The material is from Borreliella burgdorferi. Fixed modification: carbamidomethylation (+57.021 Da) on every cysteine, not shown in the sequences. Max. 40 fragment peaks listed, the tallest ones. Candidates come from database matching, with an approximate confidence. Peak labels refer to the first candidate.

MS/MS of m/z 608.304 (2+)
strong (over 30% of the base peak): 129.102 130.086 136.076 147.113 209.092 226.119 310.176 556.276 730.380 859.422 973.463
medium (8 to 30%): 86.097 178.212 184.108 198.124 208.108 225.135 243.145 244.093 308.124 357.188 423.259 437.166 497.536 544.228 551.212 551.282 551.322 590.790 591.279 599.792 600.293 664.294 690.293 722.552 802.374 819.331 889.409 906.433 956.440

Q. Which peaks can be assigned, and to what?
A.
m/z 147.113: y1 +K
m/z 973.463: y7
m/z 243.145: b2 +KN
m/z 600.293: b5 +IED
m/z 129.102: y1-H2O
m/z 130.086: y1-NH3
m/z 225.135: b2-H2O
m/z 226.119: b2-NH3
m/z 599.792: precursor-NH3²⁺
m/z 86.097: immonium L/I
m/z 136.076: immonium Y

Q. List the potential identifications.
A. KNIEDY[+79.9663]LLK, probability 99%

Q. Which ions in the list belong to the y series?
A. y1 and y7.

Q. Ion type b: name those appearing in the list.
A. b2 and b5.

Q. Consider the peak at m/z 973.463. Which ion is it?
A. The peak at m/z 973.463 belongs to y7, i.e. the last 7 residues (IEDYLLK), charge 1+.